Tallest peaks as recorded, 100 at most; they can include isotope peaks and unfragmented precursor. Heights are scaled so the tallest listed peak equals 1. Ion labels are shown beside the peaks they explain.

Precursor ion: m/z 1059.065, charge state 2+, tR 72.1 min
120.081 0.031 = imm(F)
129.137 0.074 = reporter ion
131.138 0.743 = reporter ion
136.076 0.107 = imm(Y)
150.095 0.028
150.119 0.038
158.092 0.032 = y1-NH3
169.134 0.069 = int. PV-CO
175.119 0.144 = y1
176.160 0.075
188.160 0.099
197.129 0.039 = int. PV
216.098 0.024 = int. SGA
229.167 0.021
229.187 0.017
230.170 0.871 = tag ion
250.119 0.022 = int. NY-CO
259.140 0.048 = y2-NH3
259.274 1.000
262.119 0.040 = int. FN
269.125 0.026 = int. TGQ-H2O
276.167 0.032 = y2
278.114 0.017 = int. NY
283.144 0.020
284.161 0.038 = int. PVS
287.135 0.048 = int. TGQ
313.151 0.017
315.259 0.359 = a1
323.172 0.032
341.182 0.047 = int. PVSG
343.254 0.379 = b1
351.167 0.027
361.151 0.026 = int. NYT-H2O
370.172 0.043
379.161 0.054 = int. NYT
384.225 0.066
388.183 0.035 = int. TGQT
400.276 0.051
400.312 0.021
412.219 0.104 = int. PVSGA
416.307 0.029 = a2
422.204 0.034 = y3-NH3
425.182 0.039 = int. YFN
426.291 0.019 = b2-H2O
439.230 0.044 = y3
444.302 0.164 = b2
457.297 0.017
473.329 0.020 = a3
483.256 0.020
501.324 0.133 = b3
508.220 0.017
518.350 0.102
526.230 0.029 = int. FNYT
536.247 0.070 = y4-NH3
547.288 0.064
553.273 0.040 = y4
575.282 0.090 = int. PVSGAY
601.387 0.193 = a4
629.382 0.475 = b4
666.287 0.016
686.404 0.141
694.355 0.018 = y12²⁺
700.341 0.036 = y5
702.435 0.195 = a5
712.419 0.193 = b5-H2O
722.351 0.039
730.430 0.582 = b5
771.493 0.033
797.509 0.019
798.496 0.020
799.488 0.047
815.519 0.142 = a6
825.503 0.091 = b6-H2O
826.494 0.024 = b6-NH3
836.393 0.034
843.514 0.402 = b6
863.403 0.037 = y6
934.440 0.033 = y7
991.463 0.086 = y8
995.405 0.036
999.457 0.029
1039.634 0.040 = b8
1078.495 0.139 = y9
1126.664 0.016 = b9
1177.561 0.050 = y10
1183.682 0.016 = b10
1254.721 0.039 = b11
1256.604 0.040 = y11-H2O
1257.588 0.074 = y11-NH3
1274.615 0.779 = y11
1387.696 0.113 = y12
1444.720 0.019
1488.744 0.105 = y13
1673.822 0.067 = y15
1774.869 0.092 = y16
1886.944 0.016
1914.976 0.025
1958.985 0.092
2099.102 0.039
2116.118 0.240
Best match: [+229.1629]-ITGQTIPVSGAYFNYTR
Est. probability: 99%
Other candidates: n/a
PTMs: a TMT 6/10/11-plex tag on the N-terminus
Molecular formula: C94[13C]4H150N23[15N]O28
Monoisotopic mass: 2116.1156 Da
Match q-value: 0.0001
Source protein: Putative aldehyde dehydrogenase DhaS (dhaS, O34660)
Residues: 138-154
Organism: Bacillus subtilis

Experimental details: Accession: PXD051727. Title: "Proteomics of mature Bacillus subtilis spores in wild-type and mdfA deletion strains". Sample source (organism): Bacillus subtilis PY79. Recorded for this sample: strain: PY79; material: mature spores; extract: high pH reversed-phase peptide fraction; fraction: 6. Digestion of the proteins employed trypsin. Instrument used: Orbitrap Fusion.